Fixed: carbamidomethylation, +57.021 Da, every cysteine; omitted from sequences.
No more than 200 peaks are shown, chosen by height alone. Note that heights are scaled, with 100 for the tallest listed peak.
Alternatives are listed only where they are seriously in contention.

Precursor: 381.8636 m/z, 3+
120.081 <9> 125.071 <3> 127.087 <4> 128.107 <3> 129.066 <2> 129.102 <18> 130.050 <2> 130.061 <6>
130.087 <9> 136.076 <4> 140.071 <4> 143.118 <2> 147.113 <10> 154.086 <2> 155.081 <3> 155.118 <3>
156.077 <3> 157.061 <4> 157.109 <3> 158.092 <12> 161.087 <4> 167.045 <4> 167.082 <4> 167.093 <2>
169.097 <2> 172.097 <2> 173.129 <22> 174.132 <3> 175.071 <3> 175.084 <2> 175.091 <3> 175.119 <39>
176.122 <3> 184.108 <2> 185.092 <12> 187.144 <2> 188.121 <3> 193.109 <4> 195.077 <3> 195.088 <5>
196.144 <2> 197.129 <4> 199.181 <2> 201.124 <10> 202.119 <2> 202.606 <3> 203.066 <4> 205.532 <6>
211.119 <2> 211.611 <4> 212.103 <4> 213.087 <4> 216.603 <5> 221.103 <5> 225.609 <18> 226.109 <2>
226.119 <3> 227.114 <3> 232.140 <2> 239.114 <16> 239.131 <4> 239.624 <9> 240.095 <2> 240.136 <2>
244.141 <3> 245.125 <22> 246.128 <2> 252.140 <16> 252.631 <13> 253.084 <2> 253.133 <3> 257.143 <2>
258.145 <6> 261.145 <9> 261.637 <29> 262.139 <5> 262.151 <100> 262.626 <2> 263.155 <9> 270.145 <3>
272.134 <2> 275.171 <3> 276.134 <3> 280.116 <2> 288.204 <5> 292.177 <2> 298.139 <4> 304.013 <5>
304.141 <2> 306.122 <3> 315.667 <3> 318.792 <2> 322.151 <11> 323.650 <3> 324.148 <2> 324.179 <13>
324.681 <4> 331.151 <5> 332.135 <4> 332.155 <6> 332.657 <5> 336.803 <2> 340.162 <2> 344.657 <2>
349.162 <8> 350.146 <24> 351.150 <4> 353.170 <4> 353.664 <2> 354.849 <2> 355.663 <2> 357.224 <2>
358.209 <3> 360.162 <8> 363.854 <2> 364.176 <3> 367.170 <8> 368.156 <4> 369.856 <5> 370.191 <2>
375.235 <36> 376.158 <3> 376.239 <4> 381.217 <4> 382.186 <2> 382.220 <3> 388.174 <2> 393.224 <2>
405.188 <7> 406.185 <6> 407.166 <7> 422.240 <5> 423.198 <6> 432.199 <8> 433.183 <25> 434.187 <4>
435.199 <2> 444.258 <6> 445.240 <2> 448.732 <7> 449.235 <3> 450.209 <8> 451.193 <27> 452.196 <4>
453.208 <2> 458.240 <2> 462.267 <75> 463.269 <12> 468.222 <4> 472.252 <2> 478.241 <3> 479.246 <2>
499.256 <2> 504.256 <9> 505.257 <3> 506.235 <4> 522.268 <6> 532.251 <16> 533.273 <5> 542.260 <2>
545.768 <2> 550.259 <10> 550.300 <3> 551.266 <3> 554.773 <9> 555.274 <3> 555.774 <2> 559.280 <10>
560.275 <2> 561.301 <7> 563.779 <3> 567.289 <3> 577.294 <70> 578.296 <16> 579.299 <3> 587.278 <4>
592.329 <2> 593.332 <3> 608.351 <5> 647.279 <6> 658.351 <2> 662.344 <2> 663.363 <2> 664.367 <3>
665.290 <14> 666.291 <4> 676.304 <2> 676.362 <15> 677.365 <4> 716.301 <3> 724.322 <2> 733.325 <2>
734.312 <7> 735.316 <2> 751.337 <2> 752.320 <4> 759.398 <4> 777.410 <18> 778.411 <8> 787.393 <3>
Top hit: QTHTVDSLSR
Confidence: 0.99
Mods: none
Molecular formula: C46H78N16O18
Calculated monoisotopic mass: 1142.5680 Da
Intensity explained: 55%
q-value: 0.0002
Protein: E3 ubiquitin-protein ligase UHRF1 (UHRF1, Q96T88)
Organism: Homo sapiens
Precursor neutral mass: 1142.569 Da
Stretches of unproven order: Q1-H3
Peak labels:
y(1)-H2O: 157.109
y(1)-NH3: 158.092
TV-CO internal: 173.129
TV-CO internal iso1: 174.132
DS-CO internal: 175.071
b(3)-H2O^2: 175.084
y(1): 175.119
y(1) iso1: 176.122
y(3)^2: 188.121
TV internal: 201.124
a(2): 202.119
DS internal: 203.066
TH-CO internal: 211.119
b(2)-H2O: 212.103
b(2)-NH3: 213.087
TH-H2O internal: 221.103
b(4)-H2O^2: 225.609
b(4)-H2O^2 iso1: 226.109
TH internal: 239.114
y(2)-H2O: 244.141
y(2)-NH3: 245.125
y(2)-NH3 iso1: 246.128
y(2): 262.151
y(2) iso1: 263.155
THT-H2O internal: 322.151
THT internal: 340.162
b(3)-H2O: 349.162
b(3)-NH3: 350.146
b(3)-NH3 iso1: 351.150
y(3)-H2O: 357.224
y(3)-NH3: 358.209
b(3): 367.170
y(3): 375.235
y(3) iso1: 376.239
y(4)-H2O: 444.258
y(4)-NH3: 445.240
y(8)-H2O^2: 448.732
y(8)-H2O^2 iso1: 449.235
b(4)-H2O: 450.209
b(4)-NH3: 451.193
b(4)-NH3 iso1: 452.196
HTVD internal: 453.208
y(4): 462.267
y(4) iso1: 463.269
b(4): 468.222
y(9)-H2O^2: 499.256
b(5)-NH3: 550.259
b(5)-NH3 iso1: 551.266
y(5)-H2O: 559.280
b(5): 567.289
y(5): 577.294
y(5) iso1: 578.296
y(5) iso2: 579.299
y(6)-H2O: 658.351
b(6)-NH3: 665.290
b(6)-NH3 iso1: 666.291
y(6): 676.362
y(6) iso1: 677.365
b(7)-H2O: 751.337
b(7)-NH3: 752.320
y(7)-H2O: 759.398
y(7): 777.410
y(7) iso1: 778.411

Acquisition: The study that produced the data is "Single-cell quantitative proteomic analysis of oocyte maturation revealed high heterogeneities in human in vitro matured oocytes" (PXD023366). The origin of the sample is Homo sapiens. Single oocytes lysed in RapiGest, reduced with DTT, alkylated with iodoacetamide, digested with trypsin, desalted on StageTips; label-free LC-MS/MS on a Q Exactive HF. Proteins were subjected to digestion with trypsin. Measured on Q Exactive HF (HCD).